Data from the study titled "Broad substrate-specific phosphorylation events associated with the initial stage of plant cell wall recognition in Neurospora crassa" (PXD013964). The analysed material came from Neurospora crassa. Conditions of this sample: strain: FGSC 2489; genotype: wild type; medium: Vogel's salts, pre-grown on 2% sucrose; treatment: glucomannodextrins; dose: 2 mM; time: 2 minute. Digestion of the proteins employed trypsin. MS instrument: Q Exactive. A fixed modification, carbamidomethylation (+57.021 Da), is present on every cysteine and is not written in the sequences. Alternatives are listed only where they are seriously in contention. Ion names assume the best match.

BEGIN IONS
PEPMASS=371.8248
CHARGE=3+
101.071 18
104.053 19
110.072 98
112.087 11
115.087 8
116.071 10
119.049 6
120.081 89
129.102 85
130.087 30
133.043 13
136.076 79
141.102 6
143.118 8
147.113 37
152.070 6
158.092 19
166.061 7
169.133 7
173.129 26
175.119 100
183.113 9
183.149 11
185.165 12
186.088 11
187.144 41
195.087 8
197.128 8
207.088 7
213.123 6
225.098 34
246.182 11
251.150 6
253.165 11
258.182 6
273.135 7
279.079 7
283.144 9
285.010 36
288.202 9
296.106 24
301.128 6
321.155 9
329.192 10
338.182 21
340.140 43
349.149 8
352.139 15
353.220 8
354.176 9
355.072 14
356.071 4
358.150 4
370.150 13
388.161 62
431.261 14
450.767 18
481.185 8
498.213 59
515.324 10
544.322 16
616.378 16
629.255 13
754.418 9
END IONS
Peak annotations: y1 +R = 175.119 | y2 +Y = 338.182 | y3 +C = 498.213 | y4 +M = 629.255 | b2 +HS = 225.098 | b3 +Y = 388.161 | y1-17 = 158.092 | y2-17 = 321.155 | y3-17 = 481.185 | b2-18 = 207.088 | b3-18 = 370.150 | Imm-M = 104.053 | Imm-H = 110.072 | Imm-R-17 = 112.087 | Imm-C(cam) = 133.043 | Imm-Y = 136.076
Rank 1: HSYPMCYR
Posterior probability: 99%
PTMs: only the fixed ones
Monoisotopic mass: 1112.4532 Da
Precursor error: -0.5 ppm
Share of listed intensity explained: 42%
Source protein: Isoleucine--tRNA ligase, cytoplasmic (NCU03575, Q1K4T0)
Protein's organism: Neurospora crassa